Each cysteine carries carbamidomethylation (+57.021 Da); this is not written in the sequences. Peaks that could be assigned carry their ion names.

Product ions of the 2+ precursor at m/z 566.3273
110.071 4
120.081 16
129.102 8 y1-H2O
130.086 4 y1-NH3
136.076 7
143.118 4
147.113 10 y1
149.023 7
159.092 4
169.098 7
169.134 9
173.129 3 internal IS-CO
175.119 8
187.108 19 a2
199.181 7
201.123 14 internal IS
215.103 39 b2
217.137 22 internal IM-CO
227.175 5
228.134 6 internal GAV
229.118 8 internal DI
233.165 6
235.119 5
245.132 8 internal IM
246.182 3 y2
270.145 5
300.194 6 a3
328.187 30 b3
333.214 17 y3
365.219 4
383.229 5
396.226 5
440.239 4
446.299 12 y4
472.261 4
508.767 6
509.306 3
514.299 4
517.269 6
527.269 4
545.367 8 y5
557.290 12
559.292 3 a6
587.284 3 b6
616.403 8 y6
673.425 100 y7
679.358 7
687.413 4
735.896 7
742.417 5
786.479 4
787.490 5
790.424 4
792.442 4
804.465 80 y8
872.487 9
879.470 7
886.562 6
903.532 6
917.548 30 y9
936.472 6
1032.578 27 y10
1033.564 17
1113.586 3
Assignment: VDIMGAVISVK, near certain, 99%
Precursor error: +2.8 ppm
Matched intensity: 66%
From protein: CST complex subunit STN1 (Stn1, Q8K2X3)
Measured neutral mass: 1130.640 Da
Residues whose order the peaks leave open: none

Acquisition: The origin of the sample is Mus musculus. The sample: material: primary myoblasts; genotype: floxed control (Tnf flox); time: 2 days differentiation; extract: nuclear protein fraction. Digestion of the proteins employed trypsin. Tandem mass spectra were obtained on Orbitrap Exploris 480 by means of HCD fragmentation.